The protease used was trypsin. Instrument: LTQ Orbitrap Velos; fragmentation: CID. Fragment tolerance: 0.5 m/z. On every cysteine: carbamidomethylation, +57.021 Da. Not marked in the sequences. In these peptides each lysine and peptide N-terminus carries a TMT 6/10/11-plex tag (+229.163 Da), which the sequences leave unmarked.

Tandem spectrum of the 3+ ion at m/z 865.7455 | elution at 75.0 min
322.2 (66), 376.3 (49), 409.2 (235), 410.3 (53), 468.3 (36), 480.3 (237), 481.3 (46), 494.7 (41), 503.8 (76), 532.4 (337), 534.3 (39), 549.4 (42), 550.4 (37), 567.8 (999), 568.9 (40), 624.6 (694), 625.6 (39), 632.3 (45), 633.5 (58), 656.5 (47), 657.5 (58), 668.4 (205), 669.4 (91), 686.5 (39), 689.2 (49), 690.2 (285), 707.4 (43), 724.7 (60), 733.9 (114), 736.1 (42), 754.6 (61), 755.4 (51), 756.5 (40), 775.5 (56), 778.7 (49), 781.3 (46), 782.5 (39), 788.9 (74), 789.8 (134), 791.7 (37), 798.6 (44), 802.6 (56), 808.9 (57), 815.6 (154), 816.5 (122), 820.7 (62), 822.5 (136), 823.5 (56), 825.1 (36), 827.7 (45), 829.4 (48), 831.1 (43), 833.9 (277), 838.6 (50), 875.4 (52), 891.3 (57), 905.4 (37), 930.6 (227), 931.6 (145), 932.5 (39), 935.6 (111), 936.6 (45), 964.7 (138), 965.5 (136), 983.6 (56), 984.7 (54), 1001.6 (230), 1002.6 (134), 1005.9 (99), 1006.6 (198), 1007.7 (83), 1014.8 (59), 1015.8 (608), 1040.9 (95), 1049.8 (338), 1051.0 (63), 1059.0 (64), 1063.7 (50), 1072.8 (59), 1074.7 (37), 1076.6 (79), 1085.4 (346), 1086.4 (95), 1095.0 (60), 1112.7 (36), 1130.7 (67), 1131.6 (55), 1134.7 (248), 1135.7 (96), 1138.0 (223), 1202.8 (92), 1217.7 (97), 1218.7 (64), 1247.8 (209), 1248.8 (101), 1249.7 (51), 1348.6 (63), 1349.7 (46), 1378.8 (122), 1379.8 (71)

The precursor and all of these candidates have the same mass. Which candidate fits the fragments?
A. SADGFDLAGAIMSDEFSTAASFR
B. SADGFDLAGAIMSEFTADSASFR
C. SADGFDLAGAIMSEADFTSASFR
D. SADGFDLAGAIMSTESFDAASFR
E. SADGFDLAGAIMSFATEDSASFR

It is C, SADGFDLAGAIMSEADFTSASFR.

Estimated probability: 99%
Annotated peaks:
- 322.2: y2
- 409.2: y3
- 410.3: y3 isotope
- 480.3: y4
- 481.3: y4 isotope
- 532.4: a4 or b9++
- 549.4: y5-H2O
- 567.8: b10++
- 624.6: b11++
- 668.4: y6
- 669.4: y6 isotope
- 690.2: b12++
- 707.4: b5
- 815.6: y7
- 822.5: b6
- 823.5: b6 isotope
- 831.1: y16++
- 930.6: y8
- 931.6: y8 isotope
- 935.6: b7
- 936.6: b7 isotope
- 964.7: b17++
- 983.6: y9-H2O
- 1001.6: y9
- 1002.6: y9 isotope
- 1006.6: b8
- 1007.7: b8 isotope
- 1049.8: b19-H2O++
- 1063.7: b9
- 1085.4: b20-H2O++
- 1130.7: y10
- 1131.6: y10 isotope
- 1134.7: b10
- 1135.7: b10 isotope
- 1138.0: b21++
- 1217.7: y11
- 1218.7: y11 isotope
- 1247.8: b11
- 1248.8: b11 isotope
- 1348.6: y12
- 1349.7: y12 isotope
- 1378.8: b12
- 1379.8: b12 isotope